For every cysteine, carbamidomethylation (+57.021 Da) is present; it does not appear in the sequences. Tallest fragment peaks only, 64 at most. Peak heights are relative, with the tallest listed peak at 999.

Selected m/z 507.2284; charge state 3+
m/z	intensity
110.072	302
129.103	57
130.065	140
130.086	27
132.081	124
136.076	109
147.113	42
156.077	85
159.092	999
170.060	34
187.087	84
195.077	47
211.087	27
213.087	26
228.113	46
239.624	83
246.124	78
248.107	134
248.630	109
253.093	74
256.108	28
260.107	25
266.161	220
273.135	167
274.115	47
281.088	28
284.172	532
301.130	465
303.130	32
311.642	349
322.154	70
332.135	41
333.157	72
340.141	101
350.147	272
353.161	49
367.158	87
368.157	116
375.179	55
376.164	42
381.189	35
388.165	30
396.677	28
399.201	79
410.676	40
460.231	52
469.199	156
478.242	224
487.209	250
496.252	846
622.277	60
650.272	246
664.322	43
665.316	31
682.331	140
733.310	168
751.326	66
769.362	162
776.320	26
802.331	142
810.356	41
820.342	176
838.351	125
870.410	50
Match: HYWYTSWPDHK [99%]
Chemical formula: C74H90N18O18 | Calculated mass: 1518.6680 Da | Share of listed intensity explained: 77% | Cleavages seen: 9 of 10 | Protein: Receptor-type tyrosine-protein phosphatase R (PTPRR, Q15256) | Residues: 546-556 | Observed mass: 1518.663 Da
Assignments:
| m/z | ion |
|---|---|
| 110.07 | imm(H) |
| 129.10 | y1-18 |
| 130.09 | y1-17 |
| 136.08 | imm(Y) |
| 147.11 | y1 |
| 159.09 | imm(W) |
| 213.09 | int PD |
| 239.62 | y4-18^2+ |
| 248.63 | y4^2+ |
| 253.09 | int DH |
| 266.16 | y2-18 |
| 273.14 | a2 |
| 284.17 | y2 |
| 301.13 | b2 |
| 322.15 | int YW-28 |
| 333.16 | y5-17^2+ |
| 350.15 | int YW |
| 367.16 | b5-18^2+ |
| 376.16 | b5^2+ |
| 381.19 | y3-18 |
| 399.20 | y3 |
| 410.68 | b6-18^2+ |
| 469.20 | b3-18 |
| 478.24 | y4-18 |
| 487.21 | b3 |
| 496.25 | y4 |
| 622.28 | a4 |
| 650.27 | b4 |
| 664.32 | y5-18 |
| 682.33 | y5 |
| 733.31 | b5-18 |
| 751.33 | b5 |
| 769.36 | y6 |
| 810.36 | a6 |
| 820.34 | b6-18 |
| 838.35 | b6 |
| 870.41 | y7 |

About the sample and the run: Species: Homo sapiens. The sample was digested using trypsin. Spectra were acquired by HCD fragmentation.